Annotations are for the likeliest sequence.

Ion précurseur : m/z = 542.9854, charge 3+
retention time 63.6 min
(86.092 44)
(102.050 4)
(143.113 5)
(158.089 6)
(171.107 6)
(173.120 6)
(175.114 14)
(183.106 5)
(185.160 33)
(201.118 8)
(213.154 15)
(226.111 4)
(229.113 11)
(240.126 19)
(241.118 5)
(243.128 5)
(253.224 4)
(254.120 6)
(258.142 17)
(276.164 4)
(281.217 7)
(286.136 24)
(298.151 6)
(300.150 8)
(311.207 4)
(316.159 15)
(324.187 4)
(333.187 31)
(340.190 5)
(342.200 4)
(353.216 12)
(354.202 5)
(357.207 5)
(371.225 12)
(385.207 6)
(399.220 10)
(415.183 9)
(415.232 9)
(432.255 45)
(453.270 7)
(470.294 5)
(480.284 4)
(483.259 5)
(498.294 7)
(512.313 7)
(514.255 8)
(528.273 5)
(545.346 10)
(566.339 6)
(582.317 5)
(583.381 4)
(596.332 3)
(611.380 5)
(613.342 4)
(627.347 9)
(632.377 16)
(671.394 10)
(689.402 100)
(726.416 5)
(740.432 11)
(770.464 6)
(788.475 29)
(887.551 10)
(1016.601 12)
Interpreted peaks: 158.09 is y1-17 | 175.11 is y1 | 185.16 is a2 | 213.15 is b2 | 258.14 is internal GSL | 276.16 is y2 | 316.16 is y3-17 | 333.19 is y3 | 342.20 is internal IEV | 371.23 is internal LVGT | 385.21 is internal VLDG | 399.22 is internal LDGI | 415.18 is internal DGIE | 415.23 is y4-17 | 432.26 is y4 | 470.29 is a5 | 480.28 is b5-18 | 498.29 is b5 | 545.35 is y5 | 583.38 is a6 | 611.38 is b6 | 632.38 is y6 | 671.39 is y7-18 | 689.40 is y7 | 740.43 is b7 | 770.46 is y8-18 | 788.48 is y8 | 887.55 is y9 | 1016.60 is y10
Hits:
* LVLDGIEVVGSLVGTR - near certain, 99%
Mods: none; Calculated monoisotopic mass: 1625.9352 Da; Precursor mass error: -0.5 ppm; Bond coverage: 12 of 15; Neutral mass: 1625.934 Da

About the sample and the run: Phosphopeptide enrichment by HAMMOC (hydroxy acid-modified metal oxide chromatography) followed by LC-MS/MS; some runs analyse a precipitate fraction. Protease used: trypsin.